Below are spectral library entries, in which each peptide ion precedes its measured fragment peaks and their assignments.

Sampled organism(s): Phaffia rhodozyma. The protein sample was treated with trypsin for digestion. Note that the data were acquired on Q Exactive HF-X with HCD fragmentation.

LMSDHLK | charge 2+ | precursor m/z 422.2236
-----
110.0715[44%] imm H
112.0870[9%]
120.0808[16%]
127.0867[26%]
129.1023[27%] y1-H2O
130.0863[13%] y1-NH3
136.0757[11%]
143.1178[7%]
145.0972[19%]
147.1127[18%] y1
155.0814[46%]
156.0769[12%]
169.1335[95%]
175.1188[56%]
187.1440[100%]
203.0815[8%]
210.0252[14%]
215.1391[16%]
217.1368[58%] a2
228.1338[7%]
245.1309[8%] b2
249.6321[44%]
251.1499[10%]
253.0930[13%]
260.1961[8%] y2
262.6214[7%]
271.6611[13%]
302.1485[7%]
322.1139[7%] int(SDH-H2O)
324.1371[13%]
340.1238[30%] int(SDH)
341.6638[15%]
342.1403[33%]
344.1709[8%]
355.6605[14%]
361.1977[51%]
364.6665[60%]
368.1354[12%]
379.2085[30%]
383.6554[12%]
393.7205[7%]
397.2546[18%] y3
413.7192[14%]
425.2139[16%]
439.8422[13%]
453.2081[14%] int(SDHL)
458.2726[11%]
467.9279[7%]
471.1645[8%] int(MSDH)
498.2556[17%]
525.2891[39%]
540.2411[9%]
542.3163[14%]
556.2537[7%] a5
581.3029[9%] y5-H2O
584.2492[14%] b5
590.2728[8%]
599.3144[62%] y5
616.3420[11%]
629.2892[30%]
672.3585[10%]
687.3567[11%]
728.3254[34%]
730.3534[39%] y6
-----
Match confidence: very high

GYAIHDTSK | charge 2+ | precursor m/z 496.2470
-----
110.0715[5%] imm H
127.0504[5%]
129.1023[80%] y1-H2O
136.0757[14%] imm Y
147.1131[5%] y1
155.0815[5%]
172.1079[5%]
173.0555[4%]
185.1648[6%]
186.1237[18%]
193.0972[41%] a2
197.1037[4%]
221.0921[23%] b2
226.1541[7%]
234.1447[4%] y2
252.1505[10%]
253.0930[5%]
283.1763[20%]
292.1293[16%] b3
294.1427[7%] y5(2+)
335.1923[6%] y3
386.2042[7%] y7(2+)
390.2093[80%]
394.2075[7%]
405.1922[6%]
405.6892[8%]
412.2186[14%]
414.1984[12%]
414.6992[17%]
450.2192[8%] y4
469.2394[6%]
469.7409[7%]
478.2465[5%]
478.7501[8%]
490.5869[6%]
503.2935[100%]
527.2456[15%]
587.2783[20%] y5
602.3598[13%]
602.8030[11%]
627.3173[5%]
631.3143[15%]
659.3835[75%]
670.8345[13%]
679.3401[9%]
679.8401[65%]
682.2869[4%]
699.2949[19%]
700.3619[8%] y6
712.3661[4%]
756.3151[5%]
771.3998[16%] y7
774.4100[8%]
775.4136[9%]
810.3807[5%]
828.3912[5%]
831.4323[18%]
832.4341[25%]
856.3898[5%]
884.4099[8%]
885.4150[14%]
946.4590[8%]
947.4607[15%]
984.4824[8%]
-----
Match confidence: very high

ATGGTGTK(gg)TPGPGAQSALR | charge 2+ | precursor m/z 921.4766
-----
159.0652[2%]
175.1190[10%] y1
216.8775[4%]
288.2024[3%] y2
344.1924[5%] int(TK(gg))
356.1563[3%]
359.2401[4%] y3
370.1713[3%] b5-H2O
388.1811[2%] b5
445.2392[3%] int(TK(gg)T)
446.2725[6%] y4
477.9410[2%]
484.2507[4%]
502.2617[6%] int(TGTK(gg))
510.2301[3%]
528.2410[7%] b7-H2O
546.2511[2%] b7
559.2816[3%]
563.2779[3%]
574.3294[4%] y5
603.3088[3%]
607.3553[3%]
645.3687[2%] y6
649.3533[3%]
681.3288[3%]
691.3745[3%]
699.3406[3%]
715.0168[2%]
717.3500[4%]
727.8873[2%] y14(2+)
728.3893[3%] y14(2+) iso1
742.3713[3%]
752.3675[3%]
769.4005[2%] y15-H2O(2+)
770.3771[6%] b8-H2O
788.3916[6%] b8
799.4415[11%] y8
826.4262[2%] y17-H2O(2+)
826.9284[4%] y17-NH3(2+)
835.4196[3%]
835.9341[3%]
853.4159[5%]
856.4643[8%] y9
861.4402[2%] a9
864.4507[3%]
864.9576[9%]
871.4269[10%] b9-H2O
885.9538[2%] y18(2+)
889.4355[13%] b9
903.4628[2%]
903.9703[5%]
912.4684[7%] p-H2O(2+)
912.9719[17%] p-NH3(2+)
936.4893[3%] y10-NH3
953.5154[100%] y10
1010.5400[3%]
1054.5636[30%] y11
1128.5696[4%]
1181.9120[2%]
1296.7062[7%] y12
1398.7412[2%]
1454.7466[5%]
1455.7677[4%]
1609.1062[2%]
-----
Match confidence: very high

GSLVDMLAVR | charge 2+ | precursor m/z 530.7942
-----
110.0715[26%]
120.0809[9%]
136.0756[77%]
157.1335[4%]
161.0918[3%]
166.0610[3%]
169.1334[8%]
170.0923[5%]
175.1189[17%] y1
183.1493[4%]
184.0732[4%]
185.1648[5%]
193.0970[100%]
197.1282[3%]
215.1391[6%]
217.1366[3%]
218.0956[10%]
221.0919[11%]
223.1552[4%]
234.1232[4%]
240.1340[19%] b3-H2O
243.1337[5%]
246.0904[13%]
249.1233[3%]
251.1500[10%]
257.1401[4%]
258.1447[9%] b3
285.1343[10%]
288.2031[4%]
313.7023[6%]
335.1351[4%]
339.2020[4%] b4-H2O
345.2238[4%] y3
359.1742[7%]
382.1892[5%]
398.2180[3%]
416.2611[10%]
458.3080[5%] y4
468.2393[3%]
479.2065[4%]
496.2331[6%]
497.2849[5%]
506.2901[16%]
513.3508[5%]
562.8323[3%]
583.3474[4%]
589.3488[13%] y5
609.3718[4%]
626.3978[45%]
631.3721[4%]
631.8730[8%]
632.3741[9%]
643.3015[4%]
676.8607[3%]
683.4196[5%]
685.3733[5%]
704.3753[37%] y6
727.4455[22%]
803.4436[19%] y7
846.4685[4%]
856.5034[3%]
863.4767[4%]
874.5140[39%]
1011.5735[17%]
-----
Match confidence: very high

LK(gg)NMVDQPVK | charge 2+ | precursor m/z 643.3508
-----
129.1022[20%] y1-H2O
130.0862[11%] y1-NH3
147.1127[21%] y1
158.0923[9%]
160.8240[7%]
160.8327[5%]
169.1334[7%] int(PV-CO)
173.1284[17%]
175.1188[30%]
186.0870[5%]
197.1279[6%] int(PV)
214.1182[7%]
226.1177[5%] int(QP)
237.1226[6%]
242.1860[4%]
243.1452[16%]
244.0923[5%] int(DQ)
244.1649[5%]
246.0901[5%] int(NM)
246.1809[6%] y2
253.1290[16%]
257.1600[5%]
265.1178[6%]
271.1398[78%]
285.1552[4%]
305.1605[5%]
322.1389[8%]
339.2020[4%] b2-NH3
341.1456[4%] int(DQP)
343.1606[4%] int(VDQ)
343.2334[56%] y3
345.1586[7%] int(NMV)
356.2290[17%] b2
362.1818[18%]
431.2354[48%]
441.2131[7%]
453.2436[4%] b3-NH3
453.2812[14%] y4-H2O
454.2650[25%] y4-NH3
469.2047[6%]
470.2722[11%] b3
471.2930[17%] y4
488.2274[4%] int(K(gg)NM)
558.2968[4%]
586.3199[29%] y5
586.8058[17%] y9(2+)
588.2429[4%]
599.2928[29%]
601.3093[6%] b4
608.2813[5%]
614.8371[5%]
625.3077[8%]
626.2890[25%]
685.3875[22%] y6
700.3807[5%] b5
815.4108[7%] b6
816.4268[29%] y7
902.4319[9%]
913.4465[10%] y8-NH3
930.4706[100%] y8
943.4667[12%] b7
1001.4930[6%]
1172.6025[5%] y9
1183.5669[5%]
-----
Match confidence: very high